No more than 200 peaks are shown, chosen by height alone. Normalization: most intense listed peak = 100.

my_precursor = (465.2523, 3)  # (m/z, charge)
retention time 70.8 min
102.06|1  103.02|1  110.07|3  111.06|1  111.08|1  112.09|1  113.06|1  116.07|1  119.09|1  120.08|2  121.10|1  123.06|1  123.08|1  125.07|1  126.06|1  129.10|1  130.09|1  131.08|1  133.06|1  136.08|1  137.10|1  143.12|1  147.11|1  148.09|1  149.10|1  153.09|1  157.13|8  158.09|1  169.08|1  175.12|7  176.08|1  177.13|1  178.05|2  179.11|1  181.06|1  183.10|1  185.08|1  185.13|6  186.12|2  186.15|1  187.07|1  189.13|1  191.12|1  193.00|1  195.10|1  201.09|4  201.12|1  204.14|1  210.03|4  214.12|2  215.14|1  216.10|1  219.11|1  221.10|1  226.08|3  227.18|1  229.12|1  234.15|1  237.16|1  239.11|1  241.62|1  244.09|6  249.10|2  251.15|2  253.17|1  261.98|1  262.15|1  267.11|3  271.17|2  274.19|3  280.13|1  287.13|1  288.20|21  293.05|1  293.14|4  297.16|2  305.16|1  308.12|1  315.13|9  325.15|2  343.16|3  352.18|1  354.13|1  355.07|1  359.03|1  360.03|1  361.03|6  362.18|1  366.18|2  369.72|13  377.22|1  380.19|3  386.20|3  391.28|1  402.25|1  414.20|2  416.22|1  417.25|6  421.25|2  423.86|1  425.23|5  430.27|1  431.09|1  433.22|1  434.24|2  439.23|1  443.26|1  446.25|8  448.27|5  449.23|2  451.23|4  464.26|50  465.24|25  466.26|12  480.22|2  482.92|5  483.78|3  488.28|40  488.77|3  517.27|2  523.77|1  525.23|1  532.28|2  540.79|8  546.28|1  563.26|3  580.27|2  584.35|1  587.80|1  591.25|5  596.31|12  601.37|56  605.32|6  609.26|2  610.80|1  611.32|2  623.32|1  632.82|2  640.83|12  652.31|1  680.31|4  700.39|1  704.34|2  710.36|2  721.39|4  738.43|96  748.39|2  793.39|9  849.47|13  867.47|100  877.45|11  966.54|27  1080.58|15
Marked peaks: 175.12 (y1 +R), 288.20 (y2 +L), 417.25 (y3 +E), 488.28 (y4 +A), 601.37 (y5 +L), 738.43 (y6 +H), 369.72 (y6^2), 867.47 (y7 +E), 434.24 (y7^2), 966.54 (y8 +V), 483.78 (y8^2), 1080.58 (y9 +N), 540.79 (y9^2), 605.32 (y10^2 +E), 640.83 (y11^2 +A), 185.13 (b2 +LA), 793.39 (b7), 158.09 (y1-NH3), 271.17 (y2-NH3), 584.35 (y5-NH3), 721.39 (y6-NH3), 849.47 (y7-H2O), 425.23 (y7-H2O^2), 532.28 (y9-NH3^2), 596.31 (y10-H2O^2), 157.13 (a2), 186.12 (internal-NV-CO), 201.09 (internal-AE), 201.12 (internal-VE-CO), 214.12 (internal-NV), 216.10 (internal-EN-CO), 226.08 (internal-EN-H2O), 229.12 (internal-VE), 239.11 (internal-EH-CO), 244.09 (internal-EN), 249.10 (internal-EH-H2O), 251.15 (internal-HL), 267.11 (internal-EH), 315.13 (internal-AEN), 325.15 (internal-ENV-H2O), 343.16 (internal-ENV), 362.18 (internal-EHL-H2O), 366.18 (internal-VEH), 380.19 (internal-EHL), 414.20 (internal-AENV), 480.22 (internal-NVEH), 102.06 (E immonium), 110.07 (H immonium), 112.09 (R-NH3 immonium)
Putative peptide: LAENVEHLAELR
Est. probability: 99%
Competing matches: none in contention
Formula: C60H100N18O20
Precursor mass error: -0.8 ppm
Share of listed intensity explained: 70%
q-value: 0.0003
Protein's organism: Chlamydomonas reinhardtii
Order not shown by the fragments: none

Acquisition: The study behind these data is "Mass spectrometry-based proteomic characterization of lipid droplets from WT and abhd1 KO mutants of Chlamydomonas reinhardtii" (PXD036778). Sample organism: Chlamydomonas reinhardtii. Experimental condition: material: isolated lipid droplets; treatment: nitrogen starvation; genotype: abhd1-1 knockout. Protein digestion was performed with trypsin. Measured on Q Exactive HF.